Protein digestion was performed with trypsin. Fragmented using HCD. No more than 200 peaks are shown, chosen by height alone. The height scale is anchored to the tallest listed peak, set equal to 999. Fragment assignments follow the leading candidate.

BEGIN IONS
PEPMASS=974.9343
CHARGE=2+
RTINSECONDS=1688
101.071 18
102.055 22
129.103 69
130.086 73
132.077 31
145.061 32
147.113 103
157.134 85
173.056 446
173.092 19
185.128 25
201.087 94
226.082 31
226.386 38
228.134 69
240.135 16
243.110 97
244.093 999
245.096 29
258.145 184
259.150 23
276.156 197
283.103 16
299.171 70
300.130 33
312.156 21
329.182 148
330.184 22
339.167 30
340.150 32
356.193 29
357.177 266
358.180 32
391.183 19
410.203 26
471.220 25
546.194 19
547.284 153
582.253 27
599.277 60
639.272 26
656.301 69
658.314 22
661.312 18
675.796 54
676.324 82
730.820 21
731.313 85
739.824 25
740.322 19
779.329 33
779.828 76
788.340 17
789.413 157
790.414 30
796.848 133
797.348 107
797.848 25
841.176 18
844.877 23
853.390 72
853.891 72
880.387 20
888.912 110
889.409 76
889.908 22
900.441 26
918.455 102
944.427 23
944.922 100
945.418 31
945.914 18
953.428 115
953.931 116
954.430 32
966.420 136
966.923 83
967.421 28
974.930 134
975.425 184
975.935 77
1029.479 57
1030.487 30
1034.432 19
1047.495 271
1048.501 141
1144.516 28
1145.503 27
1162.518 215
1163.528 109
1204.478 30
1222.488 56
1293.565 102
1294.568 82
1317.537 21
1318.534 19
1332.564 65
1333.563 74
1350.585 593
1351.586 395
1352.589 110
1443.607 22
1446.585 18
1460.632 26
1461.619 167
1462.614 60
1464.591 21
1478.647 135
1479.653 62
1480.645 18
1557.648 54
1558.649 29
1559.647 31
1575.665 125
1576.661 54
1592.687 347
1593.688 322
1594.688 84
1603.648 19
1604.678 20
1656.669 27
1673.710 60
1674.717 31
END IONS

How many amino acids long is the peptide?
It contains 16 residues.

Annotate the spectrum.
* 147.113 = y1 +K
* 276.156 = y2 +E
* 391.183 = y3 +D
* 547.284 = y4 +R
* 676.324 = y5 +E
* 789.413 = y6 +L
* 918.455 = y7 +E
* 1047.495 = y8 +E
* 1162.518 = y9 +D
* 1293.565 = y10 +M
* 1350.585 = y11 +G
* 675.796 = y11^2
* 1478.647 = y12 +Q
* 739.824 = y12^2
* 1592.687 = y13 +N
* 796.848 = y13^2
* 853.390 = y14^2 +I
* 888.912 = y15^2 +A
* 173.056 = b1 +(+43.01)-E
* 244.093 = b2 +A
* 357.177 = b3 +I
* 471.220 = b4 +N
* 599.277 = b5 +Q
* 656.301 = b6 +G
* 1673.710 = b14
* 129.103 = y1-H2O
* 130.086 = y1-NH3
* 258.145 = y2-H2O
* 658.314 = y5-H2O
* 900.441 = y7-H2O
* 1029.479 = y8-H2O
* 1144.516 = y9-H2O
* 1145.503 = y9-NH3
* 1332.564 = y11-H2O
* 1333.563 = y11-NH3
* 1460.632 = y12-H2O
* 1461.619 = y12-NH3
* 730.820 = y12-H2O^2
* 731.313 = y12-NH3^2
* 1575.665 = y13-NH3
* 788.340 = y13-NH3^2
* 844.877 = y14-NH3^2
* 880.387 = y15-NH3^2
* 226.082 = b2-H2O
* 339.167 = b3-H2O
* 582.253 = b5-NH3
* 639.272 = b6-NH3
* 1656.669 = b14-NH3
* 145.061 = a1
* 329.182 = a3
* 966.420 = parent-NH3^2
* 974.930 = parent^2
* 157.134 = AI-CO internal
* 185.128 = AI internal
* 228.134 = IN internal
* 243.110 = NQ internal
* 299.171 = AIN internal
* 300.130 = NQG internal
* 356.193 = INQ internal
* 101.071 = imm(Q)
* 102.055 = imm(E)
* 245.096 = b2+i
* 259.150 = y2-H2O+i
* 330.184 = a3+i
* 358.180 = b3+i
* 740.322 = y12^2+i
* 790.414 = y6+i
* 797.348 = y13^2+i
* 797.848 = y13^2+2i
* 853.891 = y14^2+i
* 889.409 = y15^2+i
* 889.908 = y15^2+2i
* 966.923 = parent-NH3^2+i
* 967.421 = parent-NH3^2+2i
* 975.425 = parent^2+i
* 975.935 = parent^2+2i
* 1030.487 = y8-H2O+i
* 1048.501 = y8+i
* 1163.528 = y9+i
* 1294.568 = y10+i
* 1351.586 = y11+i
* 1352.589 = y11+2i
* 1462.614 = y12-NH3+i
* 1479.653 = y12+i
* 1480.645 = y12+2i
* 1576.661 = y13-NH3+i
* 1593.688 = y13+i
* 1594.688 = y13+2i
* 1674.717 = b14+i

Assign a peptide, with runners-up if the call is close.
(+43.01)-EAINQGMDEELERDEK (90%)